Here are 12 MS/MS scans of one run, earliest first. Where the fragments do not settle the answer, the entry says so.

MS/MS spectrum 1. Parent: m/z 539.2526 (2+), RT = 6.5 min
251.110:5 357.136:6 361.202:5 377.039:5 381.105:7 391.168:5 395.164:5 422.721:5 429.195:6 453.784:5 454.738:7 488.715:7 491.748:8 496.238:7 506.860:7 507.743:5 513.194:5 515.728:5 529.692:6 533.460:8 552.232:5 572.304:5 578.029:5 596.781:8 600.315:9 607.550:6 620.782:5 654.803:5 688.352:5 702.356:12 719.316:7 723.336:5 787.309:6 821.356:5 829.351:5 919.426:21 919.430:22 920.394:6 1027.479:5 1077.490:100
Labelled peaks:
  919.430 y8
  719.316 b7
Interpretation: SASMDARPDK - 60%; alternatively something unlisted - 40%
Observed mass: 1076.491 Da

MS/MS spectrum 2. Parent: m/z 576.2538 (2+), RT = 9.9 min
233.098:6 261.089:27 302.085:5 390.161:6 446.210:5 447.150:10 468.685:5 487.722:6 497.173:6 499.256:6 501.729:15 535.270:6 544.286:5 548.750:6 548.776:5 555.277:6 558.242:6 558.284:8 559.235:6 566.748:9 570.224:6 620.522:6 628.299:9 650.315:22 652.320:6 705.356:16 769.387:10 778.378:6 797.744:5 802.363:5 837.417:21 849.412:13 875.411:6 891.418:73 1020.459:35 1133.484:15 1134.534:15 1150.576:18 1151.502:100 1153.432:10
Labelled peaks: nothing assigned
Interpretation: none found
Observed mass: 1150.493 Da

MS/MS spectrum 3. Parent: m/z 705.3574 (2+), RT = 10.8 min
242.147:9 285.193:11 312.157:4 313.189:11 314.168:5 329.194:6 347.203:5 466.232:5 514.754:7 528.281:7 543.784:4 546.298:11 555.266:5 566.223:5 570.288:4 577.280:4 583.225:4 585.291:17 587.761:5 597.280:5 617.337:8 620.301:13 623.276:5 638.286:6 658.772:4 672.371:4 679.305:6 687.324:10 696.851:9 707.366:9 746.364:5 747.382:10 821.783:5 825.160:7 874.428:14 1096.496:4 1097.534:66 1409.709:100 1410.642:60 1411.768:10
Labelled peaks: nothing assigned
Interpretation: unidentified
Observed mass: 1408.700 Da

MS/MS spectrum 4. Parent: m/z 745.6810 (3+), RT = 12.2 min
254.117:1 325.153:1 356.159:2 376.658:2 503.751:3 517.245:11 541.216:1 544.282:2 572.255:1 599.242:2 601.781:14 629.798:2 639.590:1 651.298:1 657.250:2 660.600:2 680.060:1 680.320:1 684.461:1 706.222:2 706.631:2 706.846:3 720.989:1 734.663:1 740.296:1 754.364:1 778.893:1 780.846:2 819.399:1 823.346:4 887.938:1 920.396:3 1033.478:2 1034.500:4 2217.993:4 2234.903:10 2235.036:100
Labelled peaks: nothing assigned
Interpretation: none found
Observed mass: 2234.021 Da

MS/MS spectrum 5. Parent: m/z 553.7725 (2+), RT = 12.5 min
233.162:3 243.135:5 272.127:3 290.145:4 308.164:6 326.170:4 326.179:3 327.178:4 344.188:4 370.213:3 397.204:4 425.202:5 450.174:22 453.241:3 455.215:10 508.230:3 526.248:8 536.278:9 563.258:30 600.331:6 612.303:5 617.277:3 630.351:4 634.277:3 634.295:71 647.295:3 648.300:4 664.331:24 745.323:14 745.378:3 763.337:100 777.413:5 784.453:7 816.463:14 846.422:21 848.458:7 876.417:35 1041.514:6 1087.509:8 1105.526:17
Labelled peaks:
  536.278 y4
  664.331 y5 +Q
  777.413 y6 +L
  848.458 y7 +A
  600.331 y5-CH4SO
  647.295 y5-NH3
  784.453 y7-CH4SO
  425.202 b4-H2O
Interpretation: EEALQM[Oxidation]LEK - 90%
Theoretical neutral mass: 1105.5325 Da; Organism: Akkermansia muciniphila; Observed mass: 1105.530 Da
Apparently also in the isolation window: ETIEALC[Carbamidomethyl]DR, 2+, precursor 553.76. Ions: y2 290.145, y3 450.174, y4 563.258, y5 634.295, y6 763.337

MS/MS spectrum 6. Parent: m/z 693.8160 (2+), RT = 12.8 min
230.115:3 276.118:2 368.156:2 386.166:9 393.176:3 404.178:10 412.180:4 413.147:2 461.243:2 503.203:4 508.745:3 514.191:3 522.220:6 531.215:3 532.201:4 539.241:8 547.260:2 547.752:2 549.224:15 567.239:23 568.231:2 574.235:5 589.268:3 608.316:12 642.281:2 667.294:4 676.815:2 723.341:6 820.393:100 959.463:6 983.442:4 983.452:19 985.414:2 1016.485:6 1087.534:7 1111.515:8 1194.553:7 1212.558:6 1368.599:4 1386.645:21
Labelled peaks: nothing assigned
Interpretation: none found
Observed mass: 1385.617 Da

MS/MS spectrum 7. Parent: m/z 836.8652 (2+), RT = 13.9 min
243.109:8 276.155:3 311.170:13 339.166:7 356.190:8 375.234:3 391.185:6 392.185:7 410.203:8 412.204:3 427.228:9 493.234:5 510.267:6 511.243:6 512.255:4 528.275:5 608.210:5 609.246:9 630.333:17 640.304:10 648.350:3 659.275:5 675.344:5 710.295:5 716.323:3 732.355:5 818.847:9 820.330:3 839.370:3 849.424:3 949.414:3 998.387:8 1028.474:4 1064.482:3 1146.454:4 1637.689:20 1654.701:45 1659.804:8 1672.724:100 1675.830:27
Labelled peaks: nothing assigned
Interpretation: unknown
Observed mass: 1671.716 Da

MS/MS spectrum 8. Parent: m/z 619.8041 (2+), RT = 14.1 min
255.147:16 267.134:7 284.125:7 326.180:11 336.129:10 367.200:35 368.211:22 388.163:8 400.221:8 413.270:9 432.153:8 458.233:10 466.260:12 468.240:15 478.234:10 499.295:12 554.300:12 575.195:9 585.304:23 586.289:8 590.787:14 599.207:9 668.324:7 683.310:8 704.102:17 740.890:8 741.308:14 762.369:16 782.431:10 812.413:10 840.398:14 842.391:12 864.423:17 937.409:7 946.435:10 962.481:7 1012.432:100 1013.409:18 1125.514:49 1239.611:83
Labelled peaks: nothing assigned
Interpretation: no confident match
Observed mass: 1237.594 Da

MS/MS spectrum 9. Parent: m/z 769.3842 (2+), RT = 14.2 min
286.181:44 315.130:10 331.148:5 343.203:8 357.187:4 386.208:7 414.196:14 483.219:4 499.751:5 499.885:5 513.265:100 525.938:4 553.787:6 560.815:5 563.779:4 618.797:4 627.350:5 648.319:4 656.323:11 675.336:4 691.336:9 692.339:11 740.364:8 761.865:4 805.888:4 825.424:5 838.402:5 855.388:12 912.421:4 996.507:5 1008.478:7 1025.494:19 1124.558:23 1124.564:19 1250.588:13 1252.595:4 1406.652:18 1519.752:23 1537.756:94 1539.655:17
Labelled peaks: nothing assigned
Interpretation: no confident match
Observed mass: 1536.754 Da

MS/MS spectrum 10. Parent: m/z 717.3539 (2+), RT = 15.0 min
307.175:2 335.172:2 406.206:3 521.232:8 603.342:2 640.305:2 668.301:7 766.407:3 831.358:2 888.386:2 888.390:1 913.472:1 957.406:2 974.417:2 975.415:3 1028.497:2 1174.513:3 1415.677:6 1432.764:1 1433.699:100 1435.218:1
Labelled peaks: nothing assigned
Interpretation: unassigned
Observed mass: 1432.693 Da

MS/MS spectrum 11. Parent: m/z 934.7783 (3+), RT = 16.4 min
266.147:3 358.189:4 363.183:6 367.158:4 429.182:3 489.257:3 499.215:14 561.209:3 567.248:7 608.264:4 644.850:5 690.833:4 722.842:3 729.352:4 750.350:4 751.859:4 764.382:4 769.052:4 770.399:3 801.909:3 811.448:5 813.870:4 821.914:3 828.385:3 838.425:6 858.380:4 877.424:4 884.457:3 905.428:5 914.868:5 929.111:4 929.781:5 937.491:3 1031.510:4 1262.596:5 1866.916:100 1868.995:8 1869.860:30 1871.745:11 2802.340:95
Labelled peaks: nothing assigned
Interpretation: unknown
Observed mass: 2801.313 Da

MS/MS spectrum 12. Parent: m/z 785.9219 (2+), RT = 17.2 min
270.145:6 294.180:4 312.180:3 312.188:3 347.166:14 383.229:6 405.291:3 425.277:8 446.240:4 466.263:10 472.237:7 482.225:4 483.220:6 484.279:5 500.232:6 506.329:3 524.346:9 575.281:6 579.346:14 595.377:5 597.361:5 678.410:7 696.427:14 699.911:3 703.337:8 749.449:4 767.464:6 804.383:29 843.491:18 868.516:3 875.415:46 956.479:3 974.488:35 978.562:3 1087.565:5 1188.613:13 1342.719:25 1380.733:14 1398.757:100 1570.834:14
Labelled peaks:
  974.488 y9
  1087.565 y10 +L
  484.279 b5
  597.361 b6 +L
  956.479 y9-H2O
  466.263 b5-H2O
  579.346 b6-H2O
  1570.834 parent
Interpretation: ALVEALIDAEGNLSR - 60%; alternatively something unlisted - 40%
Observed mass: 1569.829 Da
Apparently also in the isolation window: TAPITLVATQEVNGR, 2+, precursor 785.43. Ions: b3 270.145, b4 383.229, b7 696.427, b8 767.464, b9 868.516

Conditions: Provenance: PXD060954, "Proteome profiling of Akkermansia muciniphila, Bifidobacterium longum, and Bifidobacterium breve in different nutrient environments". The sample comes from Akkermansia muciniphila ATCC BAA-835. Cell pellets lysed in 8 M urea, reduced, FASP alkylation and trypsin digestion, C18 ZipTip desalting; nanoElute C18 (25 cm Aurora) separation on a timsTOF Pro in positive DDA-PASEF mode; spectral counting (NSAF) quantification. Sample details: strain: ATCC BAA-835; treatment: monoculture; medium: BHI base medium; material: cell pellet; time: 24 h. Peptides were generated by digestion with trypsin. Note that the instrument was timsTOF Pro.